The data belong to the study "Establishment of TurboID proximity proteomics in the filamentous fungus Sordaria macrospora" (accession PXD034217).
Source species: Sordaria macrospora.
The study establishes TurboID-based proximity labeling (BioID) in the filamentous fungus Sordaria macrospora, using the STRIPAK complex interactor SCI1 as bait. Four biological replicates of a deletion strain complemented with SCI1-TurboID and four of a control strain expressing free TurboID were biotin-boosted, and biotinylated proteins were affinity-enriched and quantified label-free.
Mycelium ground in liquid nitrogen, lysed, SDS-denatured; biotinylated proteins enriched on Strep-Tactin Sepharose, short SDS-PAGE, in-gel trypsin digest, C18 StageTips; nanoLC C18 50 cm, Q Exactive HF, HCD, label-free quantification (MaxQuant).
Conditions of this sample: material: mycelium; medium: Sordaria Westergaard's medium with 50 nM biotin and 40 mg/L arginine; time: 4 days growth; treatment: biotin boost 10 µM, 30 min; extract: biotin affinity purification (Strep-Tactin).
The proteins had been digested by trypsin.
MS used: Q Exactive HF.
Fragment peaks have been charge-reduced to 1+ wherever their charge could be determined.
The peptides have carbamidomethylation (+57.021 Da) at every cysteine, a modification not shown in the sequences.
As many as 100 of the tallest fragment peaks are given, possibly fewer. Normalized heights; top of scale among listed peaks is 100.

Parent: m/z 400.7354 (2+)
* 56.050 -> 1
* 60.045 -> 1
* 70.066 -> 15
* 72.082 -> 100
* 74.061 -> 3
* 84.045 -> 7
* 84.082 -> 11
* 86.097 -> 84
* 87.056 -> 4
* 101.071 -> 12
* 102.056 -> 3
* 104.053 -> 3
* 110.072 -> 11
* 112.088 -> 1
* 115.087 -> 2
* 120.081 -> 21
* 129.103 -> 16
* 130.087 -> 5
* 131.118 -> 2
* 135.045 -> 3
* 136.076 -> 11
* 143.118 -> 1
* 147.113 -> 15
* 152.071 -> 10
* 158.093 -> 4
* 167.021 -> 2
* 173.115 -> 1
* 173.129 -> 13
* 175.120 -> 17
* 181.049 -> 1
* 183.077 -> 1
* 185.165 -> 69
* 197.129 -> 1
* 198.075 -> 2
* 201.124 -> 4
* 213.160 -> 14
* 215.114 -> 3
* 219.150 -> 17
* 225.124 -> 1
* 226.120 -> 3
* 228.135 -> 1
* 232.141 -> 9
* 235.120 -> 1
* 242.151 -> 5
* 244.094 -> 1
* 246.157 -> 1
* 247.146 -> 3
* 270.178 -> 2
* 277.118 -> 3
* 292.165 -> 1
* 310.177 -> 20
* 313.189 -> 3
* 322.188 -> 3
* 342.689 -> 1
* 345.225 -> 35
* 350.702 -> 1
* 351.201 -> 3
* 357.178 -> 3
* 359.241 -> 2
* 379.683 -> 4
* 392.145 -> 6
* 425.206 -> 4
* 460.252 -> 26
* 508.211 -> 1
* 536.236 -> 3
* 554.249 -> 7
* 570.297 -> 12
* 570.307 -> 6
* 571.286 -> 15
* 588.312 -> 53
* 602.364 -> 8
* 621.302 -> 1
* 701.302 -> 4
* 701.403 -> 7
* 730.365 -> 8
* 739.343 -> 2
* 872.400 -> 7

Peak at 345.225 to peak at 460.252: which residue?
The gap amounts to 115.027; the matching residue is aspartate (D) at residue mass 115.027.

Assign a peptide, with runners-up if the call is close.
VLQDLGR (high)

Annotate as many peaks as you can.
175.120 (y(1)), 232.141 (y(2)), 345.225 (y(3)), 460.252 (y(4)), 588.312 (y(5)), 351.201 (y(6)++), 213.160 (b(2)), 158.093 (y(1)-NH3), 215.114 (y(2)-NH3), 570.297 (y(5)-H2O), 571.286 (y(5)-NH3), 342.689 (y(6)-NH3++), 185.165 (a(2)), 242.151 (int(LQ)), 244.094 (int(QD)), 357.178 (int(LQD)), 72.082 (immonium V), 84.045 (immonium Q-NH3), 86.097 (immonium L/I), 101.071 (immonium Q), 112.088 (immonium R-NH3)